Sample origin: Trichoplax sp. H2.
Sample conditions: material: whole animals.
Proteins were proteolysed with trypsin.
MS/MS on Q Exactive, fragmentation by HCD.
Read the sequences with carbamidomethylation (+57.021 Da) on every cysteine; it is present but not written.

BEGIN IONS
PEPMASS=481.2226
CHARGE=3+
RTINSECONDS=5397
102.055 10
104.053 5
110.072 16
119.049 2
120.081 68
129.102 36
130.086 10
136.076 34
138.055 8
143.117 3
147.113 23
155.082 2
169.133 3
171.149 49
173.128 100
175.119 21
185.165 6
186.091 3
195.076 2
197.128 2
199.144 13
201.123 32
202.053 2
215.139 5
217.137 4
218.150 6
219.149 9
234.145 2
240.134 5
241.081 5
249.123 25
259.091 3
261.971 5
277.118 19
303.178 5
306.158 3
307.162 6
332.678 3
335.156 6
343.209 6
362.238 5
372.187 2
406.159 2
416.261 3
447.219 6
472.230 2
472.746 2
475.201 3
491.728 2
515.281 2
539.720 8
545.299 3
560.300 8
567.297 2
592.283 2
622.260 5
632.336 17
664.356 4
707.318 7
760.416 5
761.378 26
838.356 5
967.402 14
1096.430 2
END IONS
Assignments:
147.11 → y1
234.15 → y2
362.24 → y3
592.28 → y5
707.32 → y6
838.36 → y7
967.40 → y8
1096.43 → y9
622.26 → y10++
199.14 → b2
129.10 → y1-H2O
130.09 → y1-NH3
475.20 → y8-H2O++
539.72 → y9-H2O++
171.15 → a2
406.16 → internal-FEE
102.06 → E immonium
104.05 → M immonium
120.08 → F immonium
What it could be: {"VVFEEMDDDKSK": 0.99}
Mods: none
Mass error: +1.2 ppm
Explained intensity: 38%
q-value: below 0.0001
From protein: Reticulocalbin-3 (TRIADDRAFT_37183, B3RNM3)
Position in protein: 120-131
Order not shown by the fragments: none